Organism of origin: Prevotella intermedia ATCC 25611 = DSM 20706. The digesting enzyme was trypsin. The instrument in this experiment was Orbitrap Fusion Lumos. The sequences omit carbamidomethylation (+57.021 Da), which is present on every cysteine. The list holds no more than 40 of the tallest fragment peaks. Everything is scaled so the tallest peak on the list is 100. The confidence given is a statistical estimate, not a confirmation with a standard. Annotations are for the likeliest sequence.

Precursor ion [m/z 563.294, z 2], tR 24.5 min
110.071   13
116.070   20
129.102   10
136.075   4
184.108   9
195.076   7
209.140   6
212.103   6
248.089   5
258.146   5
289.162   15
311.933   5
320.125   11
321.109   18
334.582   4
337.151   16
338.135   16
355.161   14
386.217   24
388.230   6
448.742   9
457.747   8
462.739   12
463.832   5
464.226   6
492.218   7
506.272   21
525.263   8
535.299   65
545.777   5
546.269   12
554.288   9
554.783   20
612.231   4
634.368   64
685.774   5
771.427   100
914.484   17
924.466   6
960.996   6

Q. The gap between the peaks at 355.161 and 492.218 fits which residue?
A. Spacing 137.057 -> histidine (H), residue mass 137.059.

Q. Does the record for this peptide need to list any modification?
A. Yes, it has methylation on E3.

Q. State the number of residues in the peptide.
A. 10 residues in total.

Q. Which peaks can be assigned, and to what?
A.
- y3, 289.162
- y4, 388.230
- y5, 535.299
- y6, 634.368
- y7, 771.427
- y7^2, 386.217
- y8, 914.484
- y8^2, 457.747
- y9^2, 506.272
- b2, 212.103
- b3, 355.161
- b4, 492.218
- y8-18^2, 448.742
- b2-17, 195.076
- b3-18, 337.151
- b3-17, 338.135
- a2, 184.108
- a4, 464.226
- prec-18^2, 554.288
- prec-17^2, 554.783
- imm H, 110.071

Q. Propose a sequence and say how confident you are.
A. NPE[Methyl]HVFVGGR (probable, 90%)

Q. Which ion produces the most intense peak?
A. The identity of the m/z 771.427 peak is y7: the last 7 residues (HVFVGGR), charge 1+.

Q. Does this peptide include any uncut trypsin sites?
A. No missed sites.

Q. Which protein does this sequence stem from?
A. Por secretion system protein (CTM58_08000, A0A2M8TVR2), residues 298 to 307 (other genes whose proteins hold it: 13).